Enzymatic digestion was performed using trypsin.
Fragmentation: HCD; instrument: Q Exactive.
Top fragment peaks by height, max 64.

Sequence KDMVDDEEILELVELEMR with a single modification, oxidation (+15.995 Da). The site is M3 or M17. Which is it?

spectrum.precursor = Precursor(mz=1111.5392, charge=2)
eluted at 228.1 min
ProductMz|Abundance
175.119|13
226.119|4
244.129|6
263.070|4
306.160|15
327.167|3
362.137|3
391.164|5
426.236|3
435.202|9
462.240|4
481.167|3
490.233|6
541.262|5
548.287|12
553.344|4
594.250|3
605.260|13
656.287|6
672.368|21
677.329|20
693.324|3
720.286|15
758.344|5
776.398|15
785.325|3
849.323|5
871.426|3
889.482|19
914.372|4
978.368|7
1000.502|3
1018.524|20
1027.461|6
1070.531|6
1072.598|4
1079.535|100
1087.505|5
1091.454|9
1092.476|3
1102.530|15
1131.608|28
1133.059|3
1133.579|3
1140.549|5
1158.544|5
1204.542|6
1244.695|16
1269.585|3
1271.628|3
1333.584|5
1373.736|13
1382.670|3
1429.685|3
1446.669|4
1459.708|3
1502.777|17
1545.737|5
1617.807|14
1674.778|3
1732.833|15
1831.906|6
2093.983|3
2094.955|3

What is seen for y5 at 677.329, y8 at 1018.524 and y9 at 1131.608 fits M3 and does not fit M17. Assigned site M3: KDM[+15.9949]VDDEEILELVELEMR.

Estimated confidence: 99%
Identified fragments: 175.119 -> y1, 226.119 -> b2-H2O, 244.129 -> b2, 263.070 -> int DM[+15.9949], 306.160 -> y2, 327.167 -> b3-CH4SO, 362.137 -> int DM[+15.9949]V, 391.164 -> b3, 426.236 -> b4-CH4SO, 435.202 -> y3, 462.240 -> a4, 490.233 -> b4, 541.262 -> b5-CH4SO, 548.287 -> y4, 605.260 -> b5, 656.287 -> b6-CH4SO, 677.329 -> y5, 720.286 -> b6, 776.398 -> y6, 849.323 -> b7, 889.482 -> y7, 914.372 -> b8-CH4SO, 978.368 -> b8, 1018.524 -> y8, 1027.461 -> b9-CH4SO, 1079.535 -> precursor-CH4SO++, 1091.454 -> b9, 1102.530 -> precursor-H2O++, 1131.608 -> y9, 1140.549 -> b10-CH4SO, 1204.542 -> b10, 1244.695 -> y10, 1269.585 -> b11-CH4SO, 1333.584 -> b11, 1373.736 -> y11, 1382.670 -> b12-CH4SO, 1446.669 -> b12, 1502.777 -> y12, 1545.737 -> b13, 1617.807 -> y13, 1674.778 -> b14, 1732.833 -> y14, 1831.906 -> y15